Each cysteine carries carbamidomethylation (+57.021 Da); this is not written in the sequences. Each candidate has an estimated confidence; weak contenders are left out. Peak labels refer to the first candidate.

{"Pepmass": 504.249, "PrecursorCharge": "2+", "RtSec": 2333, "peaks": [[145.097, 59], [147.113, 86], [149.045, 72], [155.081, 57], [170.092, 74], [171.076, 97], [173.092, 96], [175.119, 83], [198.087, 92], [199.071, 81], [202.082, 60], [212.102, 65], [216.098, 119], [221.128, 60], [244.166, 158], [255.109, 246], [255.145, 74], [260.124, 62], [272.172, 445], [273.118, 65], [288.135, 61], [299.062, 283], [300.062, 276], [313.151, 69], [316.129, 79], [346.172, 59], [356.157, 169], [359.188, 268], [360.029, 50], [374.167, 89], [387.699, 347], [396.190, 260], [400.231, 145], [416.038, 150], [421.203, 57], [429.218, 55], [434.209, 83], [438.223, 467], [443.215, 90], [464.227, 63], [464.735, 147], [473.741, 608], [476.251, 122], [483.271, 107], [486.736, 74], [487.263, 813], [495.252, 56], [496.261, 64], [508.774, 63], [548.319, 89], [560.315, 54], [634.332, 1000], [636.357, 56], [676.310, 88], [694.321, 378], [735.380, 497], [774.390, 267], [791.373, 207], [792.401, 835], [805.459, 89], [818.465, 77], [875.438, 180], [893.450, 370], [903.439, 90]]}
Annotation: 175.119 = y1, 272.172 = y2, 400.231 = y3, 487.263 = y4, 634.332 = y5, 735.380 = y6, 792.401 = y7, 893.450 = y8, 216.098 = b2, 273.118 = b3, 374.167 = b4, 255.145 = y2-NH3, 359.188 = y6-H2O++, 774.390 = y7-H2O, 387.699 = y7-H2O++, 875.438 = y8-H2O, 438.223 = y8-H2O++, 198.087 = b2-H2O, 255.109 = b3-H2O, 356.157 = b4-H2O, 346.172 = a4, 260.124 = internal TGT, 313.151 = internal SQP
Ranking:
1) (carb)-ATGTFSQPR, 90%
Formula: C42H66N14O15; Theoretical neutral mass: 1006.4832 Da; Share of listed intensity explained: 58%; Bond coverage: 8 of 8; Organism: Dehalococcoides mccartyi; Neutral mass: 1006.483 Da

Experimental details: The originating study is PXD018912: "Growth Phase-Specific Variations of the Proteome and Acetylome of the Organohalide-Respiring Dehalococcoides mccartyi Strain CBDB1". Material from Dehalococcoides mccartyi CBDB1 was analysed. Peptides were produced with trypsin as the protease.